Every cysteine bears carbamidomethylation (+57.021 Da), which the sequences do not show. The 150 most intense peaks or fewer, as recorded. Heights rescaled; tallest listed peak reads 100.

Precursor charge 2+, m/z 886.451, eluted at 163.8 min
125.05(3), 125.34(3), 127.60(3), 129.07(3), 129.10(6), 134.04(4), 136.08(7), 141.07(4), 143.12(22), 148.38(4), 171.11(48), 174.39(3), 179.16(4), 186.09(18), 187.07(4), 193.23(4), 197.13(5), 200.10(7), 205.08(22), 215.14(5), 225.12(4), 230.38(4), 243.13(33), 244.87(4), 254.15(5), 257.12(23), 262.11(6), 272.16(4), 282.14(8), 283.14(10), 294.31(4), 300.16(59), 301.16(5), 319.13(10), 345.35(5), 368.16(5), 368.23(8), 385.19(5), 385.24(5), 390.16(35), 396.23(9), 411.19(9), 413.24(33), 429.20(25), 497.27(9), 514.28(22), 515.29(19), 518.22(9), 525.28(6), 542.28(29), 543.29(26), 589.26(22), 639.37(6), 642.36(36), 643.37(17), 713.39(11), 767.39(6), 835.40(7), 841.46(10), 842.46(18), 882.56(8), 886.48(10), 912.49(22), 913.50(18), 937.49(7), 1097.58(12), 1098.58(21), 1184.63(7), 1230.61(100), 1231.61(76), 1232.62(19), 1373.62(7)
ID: GLELEPGAGLFVAQAGGAD
Assignment confidence: very high
Monoisotopic mass: 1770.8788 Da
Backbone bonds with an ion: 13 of 18
Protein's organism: Homo sapiens
Neutral mass: 1770.887 Da
Annotation: 1230.61 (y14), 1231.61 (y14 13C), 300.16 (b3), 171.11 (b2), 390.16 (y5), 243.13 (internal LE), 413.24 (b4), 542.28 (b5), 257.12 (internal QAG), 143.12 (a2), 514.28 (a5), 205.08 (y2), 589.26 (y7), 1232.62 (y14 13C2), 186.09 (internal GAG), 319.13 (y4), 283.14 (internal PGAG), 396.23 (internal PGAGL), 518.22 (y6), 282.14 (b3-H2O), 835.40 (y9), 200.10 (internal AQ), 262.11 (y3), 767.39 (b8), 385.24 (a4), 215.14 (internal LE-CO), 301.16 (b3 13C), 272.16 (a3), 225.12 (internal LE-H2O), 134.04 (y1), 187.07 (y2-H2O), 129.07 (internal GA)

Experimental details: Organism(s): Homo sapiens. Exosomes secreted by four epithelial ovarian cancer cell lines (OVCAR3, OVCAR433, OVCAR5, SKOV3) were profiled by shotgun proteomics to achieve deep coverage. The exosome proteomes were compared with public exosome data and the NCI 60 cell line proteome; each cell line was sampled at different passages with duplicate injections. Sample conditions: strain: OVCAR3; material: exosomes from cell culture; health: epithelial ovarian cancer; method: Q Exactive LC-MS/MS. The experiment used HCD for fragmentation.